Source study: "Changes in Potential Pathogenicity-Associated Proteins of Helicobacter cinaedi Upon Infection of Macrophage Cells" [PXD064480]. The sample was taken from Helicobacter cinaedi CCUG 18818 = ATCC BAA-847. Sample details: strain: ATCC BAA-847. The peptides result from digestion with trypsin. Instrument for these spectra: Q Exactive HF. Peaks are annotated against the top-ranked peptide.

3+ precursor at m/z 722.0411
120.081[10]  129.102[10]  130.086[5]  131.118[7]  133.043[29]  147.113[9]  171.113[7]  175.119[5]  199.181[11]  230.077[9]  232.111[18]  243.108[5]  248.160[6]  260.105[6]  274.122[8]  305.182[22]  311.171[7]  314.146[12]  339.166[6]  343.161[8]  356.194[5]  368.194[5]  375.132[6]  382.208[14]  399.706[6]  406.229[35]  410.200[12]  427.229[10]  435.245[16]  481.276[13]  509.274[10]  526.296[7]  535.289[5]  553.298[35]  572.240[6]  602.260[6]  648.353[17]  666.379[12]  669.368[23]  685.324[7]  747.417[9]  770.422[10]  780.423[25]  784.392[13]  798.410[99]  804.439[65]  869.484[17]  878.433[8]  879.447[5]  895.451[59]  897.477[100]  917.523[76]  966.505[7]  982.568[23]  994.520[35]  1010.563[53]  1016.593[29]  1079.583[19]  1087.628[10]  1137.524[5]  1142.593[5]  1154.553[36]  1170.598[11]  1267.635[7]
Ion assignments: 147.113 is y1 +K; 248.160 is y2 +T; 305.182 is y3 +G; 406.229 is y4 +T; 553.298 is y5 +F; 666.379 is y6 +L; 780.423 is y7 +N; 895.451 is y8 +D; 994.520 is y9 +V; 1154.553 is y10 +C(cam); 1267.635 is y11 +L; 669.368 is b6; 798.410 is b7 +E; 399.706 is b7^2; 897.477 is b8 +V; 1010.563 is b9 +L; 1170.598 is b10 +C(cam); 129.102 is y1-18; 130.086 is y1-17; 535.289 is y5-18; 878.433 is y8-17; 1137.524 is y10-17; 199.181 is a2; 869.484 is a8; 982.568 is a9; 1142.593 is a10; 230.077 is internal-DN; 232.111 is internal-C(cam)V-28; 260.105 is internal-C(cam)V; 274.122 is internal-LC(cam); 343.161 is internal-DNL; 375.132 is internal-C(cam)VD; 120.081 is imm. F; 133.043 is imm. C(cam)
Match: LLNRGDEVLC(cam)VDNLFTGTK (0.99)
Modifications: carbamidomethylation on C10; Chemical formula: C93H154N26O31S; Calculated mass: 2163.0994 Da; Mass error: +1.0 ppm; Intensity explained: 64%; Bonds covered: 13 of 18; Taxon: Helicobacter cinaedi
Probably mixed in: LGANAVLGVSMAIAR [z=2] - 171.113 is b2; 175.119 is y1; 356.194 is b4; 427.229 is b5; 526.296 is b6; 648.353 is y6; 747.417 is y7; 804.439 is y8; 917.523 is y9; 1016.593 is y10; 1087.628 is y11